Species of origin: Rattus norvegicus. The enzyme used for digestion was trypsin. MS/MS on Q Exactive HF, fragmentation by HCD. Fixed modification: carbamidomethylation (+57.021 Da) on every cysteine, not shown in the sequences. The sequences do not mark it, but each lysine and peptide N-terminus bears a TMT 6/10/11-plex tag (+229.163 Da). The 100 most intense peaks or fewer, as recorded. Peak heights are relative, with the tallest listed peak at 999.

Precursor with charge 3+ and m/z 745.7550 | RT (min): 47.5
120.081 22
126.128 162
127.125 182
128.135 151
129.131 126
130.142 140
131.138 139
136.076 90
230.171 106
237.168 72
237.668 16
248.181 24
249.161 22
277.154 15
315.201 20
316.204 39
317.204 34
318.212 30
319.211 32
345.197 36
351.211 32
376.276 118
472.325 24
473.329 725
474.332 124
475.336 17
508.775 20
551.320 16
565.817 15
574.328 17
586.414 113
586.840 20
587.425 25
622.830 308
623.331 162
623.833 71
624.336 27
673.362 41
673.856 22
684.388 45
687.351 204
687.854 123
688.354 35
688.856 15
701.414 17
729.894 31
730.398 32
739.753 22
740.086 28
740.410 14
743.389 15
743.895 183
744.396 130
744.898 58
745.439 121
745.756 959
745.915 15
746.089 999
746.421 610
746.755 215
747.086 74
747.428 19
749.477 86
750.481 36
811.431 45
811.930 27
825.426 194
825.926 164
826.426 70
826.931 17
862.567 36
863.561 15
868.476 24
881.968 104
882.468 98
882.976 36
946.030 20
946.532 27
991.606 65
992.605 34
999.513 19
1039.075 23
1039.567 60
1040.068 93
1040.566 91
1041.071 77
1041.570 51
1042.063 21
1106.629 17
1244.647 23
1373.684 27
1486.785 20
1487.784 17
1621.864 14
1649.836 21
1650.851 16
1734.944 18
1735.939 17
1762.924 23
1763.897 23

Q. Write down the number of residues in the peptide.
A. 15 residues in total.

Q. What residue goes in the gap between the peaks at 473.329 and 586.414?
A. Spacing 113.085 -> leucine or isoleucine (L/I), residue mass 113.084.

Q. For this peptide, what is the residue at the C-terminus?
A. Lysine [K].

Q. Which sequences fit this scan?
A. DSLRPSMIDELYLPK - secure, 99%

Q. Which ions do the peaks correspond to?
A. y1 at 376.276, y2 at 473.329, y2(2+) at 237.168, y3 at 586.414, y4 at 749.477, y5 at 862.567, y6 at 991.606, y7 at 1106.629, y14(2+) at 946.030, b1 at 345.197, b4 at 701.414, b4(2+) at 351.211, b7(2+) at 508.775, b9 at 1244.647, b9(2+) at 622.830, b10 at 1373.684, b10(2+) at 687.351, b11 at 1486.785, b11(2+) at 743.895, b12 at 1649.836, b12(2+) at 825.426, b13 at 1762.924, b13(2+) at 881.968, b4-17 at 684.388, b6-17 at 868.476, b7-17 at 999.513, p-18(3+) at 739.753, p(3+) at 745.756, int. LY-28 at 249.161, int. LY at 277.154, immonium Y at 136.076, cleaved tag at 230.171, reporter ion at 126.128, reporter ion at 127.125, reporter ion at 128.135, reporter ion at 129.131, reporter ion at 130.142, reporter ion at 131.138, y2(2+)+i at 237.668, y2+i at 474.332, y2+2i at 475.336, b9(2+)+i at 623.331, b9(2+)+2i at 623.833, b9(2+)+3i at 624.336, b10(2+)+i at 687.854, b10(2+)+2i at 688.354, b10(2+)+3i at 688.856, p-18(3+)+i at 740.086, b11(2+)+i at 744.396, b11(2+)+2i at 744.898, p(3+)+i at 746.089, p(3+)+2i at 746.421, p(3+)+3i at 746.755, y4+i at 750.481, b12(2+)+i at 825.926, b12(2+)+2i at 826.426, b12(2+)+3i at 826.931, b13(2+)+i at 882.468, b13(2+)+2i at 882.976, y14(2+)+i at 946.532, y6+i at 992.605, b11+i at 1487.784, b12+i at 1650.851

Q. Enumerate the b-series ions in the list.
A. b1, b4, b7, b9, b10, b11, b12 and b13.